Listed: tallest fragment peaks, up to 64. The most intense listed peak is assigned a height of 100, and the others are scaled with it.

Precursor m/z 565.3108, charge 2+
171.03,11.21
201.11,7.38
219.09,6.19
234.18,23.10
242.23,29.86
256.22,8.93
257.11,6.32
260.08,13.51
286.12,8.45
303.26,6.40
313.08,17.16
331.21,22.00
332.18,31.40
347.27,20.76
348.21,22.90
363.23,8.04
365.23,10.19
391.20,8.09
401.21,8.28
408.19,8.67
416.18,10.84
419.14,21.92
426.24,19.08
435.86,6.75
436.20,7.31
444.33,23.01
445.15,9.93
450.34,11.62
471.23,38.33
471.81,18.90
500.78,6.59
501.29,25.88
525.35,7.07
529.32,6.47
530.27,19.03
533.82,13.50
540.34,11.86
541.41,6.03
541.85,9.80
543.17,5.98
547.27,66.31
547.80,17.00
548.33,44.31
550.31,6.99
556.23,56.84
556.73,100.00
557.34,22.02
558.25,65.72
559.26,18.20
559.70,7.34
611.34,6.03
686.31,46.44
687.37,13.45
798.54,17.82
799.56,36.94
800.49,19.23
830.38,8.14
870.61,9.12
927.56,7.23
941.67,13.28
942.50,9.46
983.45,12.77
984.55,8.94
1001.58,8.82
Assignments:
556.73  precursor-H2O++
558.25  y5
686.31  y6
471.23  y9++
799.56  y7
332.18  y3
242.23  b3-H2O
444.33  b5
331.21  b4
800.49  y7 iso1
426.24  b5-H2O
559.26  y5 iso1
798.54  b8
313.08  b4-H2O
260.08  b3
687.37  y6 iso1
941.67  y9
983.45  b10
540.34  y5-H2O
171.03  b2-H2O
942.50  y9 iso1
870.61  y8
984.55  b10 iso1
435.86  y8++
303.26  a4
Peptide call: STAALKPEGQK, probability 99%
Molecular formula: C48H84N14O17
Calculated mass: 1128.6139 Da
Precursor mass error: -6.0 ppm
Explained intensity: 51%
Backbone bonds with an ion: 7 of 10
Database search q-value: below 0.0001

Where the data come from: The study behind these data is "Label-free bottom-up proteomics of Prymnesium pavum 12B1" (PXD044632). This one is from Prymnesium parvum. The sample: strain: 12B1; material: lyophilized cell pellet; extract: tryptic peptides (urea/SDS lysate). The peptides result from digestion with trypsin. Acquisition: CID on Orbitrap Fusion. Fragments were measured at unit resolution, so match them within 0.5 m/z.